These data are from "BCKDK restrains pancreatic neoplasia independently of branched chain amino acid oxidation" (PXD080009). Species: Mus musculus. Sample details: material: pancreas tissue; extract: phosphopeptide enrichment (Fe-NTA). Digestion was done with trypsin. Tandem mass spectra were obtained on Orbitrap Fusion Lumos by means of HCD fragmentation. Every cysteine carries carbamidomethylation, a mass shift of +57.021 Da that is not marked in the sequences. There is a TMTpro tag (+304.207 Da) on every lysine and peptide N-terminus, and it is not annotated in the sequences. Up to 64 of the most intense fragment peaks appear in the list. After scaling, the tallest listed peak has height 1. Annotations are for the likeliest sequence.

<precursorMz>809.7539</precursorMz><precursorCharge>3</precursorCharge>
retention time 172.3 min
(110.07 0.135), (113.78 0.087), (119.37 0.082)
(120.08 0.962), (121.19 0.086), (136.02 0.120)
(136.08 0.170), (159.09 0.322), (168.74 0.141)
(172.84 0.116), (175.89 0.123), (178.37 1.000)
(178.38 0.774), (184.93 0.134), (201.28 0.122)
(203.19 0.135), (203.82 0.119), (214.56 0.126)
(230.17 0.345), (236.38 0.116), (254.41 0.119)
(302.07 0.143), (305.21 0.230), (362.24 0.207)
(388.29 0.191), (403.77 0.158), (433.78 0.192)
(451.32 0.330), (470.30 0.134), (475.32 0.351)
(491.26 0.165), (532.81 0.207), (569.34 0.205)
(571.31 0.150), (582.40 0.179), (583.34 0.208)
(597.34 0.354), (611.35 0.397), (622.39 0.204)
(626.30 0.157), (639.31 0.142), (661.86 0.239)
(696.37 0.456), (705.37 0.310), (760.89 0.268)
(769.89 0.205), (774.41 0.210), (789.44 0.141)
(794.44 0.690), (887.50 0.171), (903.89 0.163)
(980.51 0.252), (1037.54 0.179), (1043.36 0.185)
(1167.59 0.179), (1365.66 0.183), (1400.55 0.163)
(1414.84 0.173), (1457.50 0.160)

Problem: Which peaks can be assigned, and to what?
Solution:
- 120.08: imm. F
- 136.08: imm. Y
- 159.09: imm. W
- 305.21: whole tag
- 362.24: b1
- 451.32: y1
- 475.32: b2
- 611.35: y2
- 622.39: b3
- 774.41: y3
- 794.44: b5
- 887.50: y4
- 980.51: b6

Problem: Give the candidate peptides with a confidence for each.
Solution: GIFGDWSDSISALYCK
Posterior probability: 99%
Other possibilities: none in contention

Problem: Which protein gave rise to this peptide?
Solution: Syncollin (Sycn, Q8VCK7), residues 117 to 132.

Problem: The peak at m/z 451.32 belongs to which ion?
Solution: m/z 451.32 is assigned as y1, that is, the last residue (K), charge 1+.

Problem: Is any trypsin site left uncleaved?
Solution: Missed cleavages: none.